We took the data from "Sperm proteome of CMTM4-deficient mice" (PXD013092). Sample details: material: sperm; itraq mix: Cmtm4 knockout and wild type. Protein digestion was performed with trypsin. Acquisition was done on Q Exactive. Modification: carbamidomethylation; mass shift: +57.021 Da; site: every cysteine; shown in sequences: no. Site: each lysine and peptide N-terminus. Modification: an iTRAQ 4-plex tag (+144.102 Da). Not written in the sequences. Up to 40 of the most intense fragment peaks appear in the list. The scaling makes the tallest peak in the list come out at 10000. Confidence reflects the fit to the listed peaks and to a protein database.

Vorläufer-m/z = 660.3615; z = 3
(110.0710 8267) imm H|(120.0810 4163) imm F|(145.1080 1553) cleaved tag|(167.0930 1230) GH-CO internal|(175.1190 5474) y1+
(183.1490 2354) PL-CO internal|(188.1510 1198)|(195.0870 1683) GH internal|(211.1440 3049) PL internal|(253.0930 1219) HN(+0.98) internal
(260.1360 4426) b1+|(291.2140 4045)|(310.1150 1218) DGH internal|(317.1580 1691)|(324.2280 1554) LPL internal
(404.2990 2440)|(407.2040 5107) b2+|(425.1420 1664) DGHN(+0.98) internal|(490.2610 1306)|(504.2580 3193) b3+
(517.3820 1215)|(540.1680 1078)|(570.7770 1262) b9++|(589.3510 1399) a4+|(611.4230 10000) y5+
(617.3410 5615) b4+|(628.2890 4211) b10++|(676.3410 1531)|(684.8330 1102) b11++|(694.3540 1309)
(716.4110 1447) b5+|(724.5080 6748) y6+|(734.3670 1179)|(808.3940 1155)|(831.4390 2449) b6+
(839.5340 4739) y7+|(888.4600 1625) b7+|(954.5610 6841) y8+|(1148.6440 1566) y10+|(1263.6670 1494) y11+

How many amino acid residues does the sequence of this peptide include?
A total of 16 residues.

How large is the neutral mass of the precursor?
The neutral mass is 1978.063 Da, from (m/z − 1.00728) × 3.

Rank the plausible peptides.
DFPLVDGHN(+0.98)DLPLLLR (99%)

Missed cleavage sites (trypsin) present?
Missed cleavages: none.

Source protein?
Dipeptidase 3 (Dpep3, Q9DA79), residues 87 to 102.

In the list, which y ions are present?
y1, y5, y6, y7, y8, y10 and y11.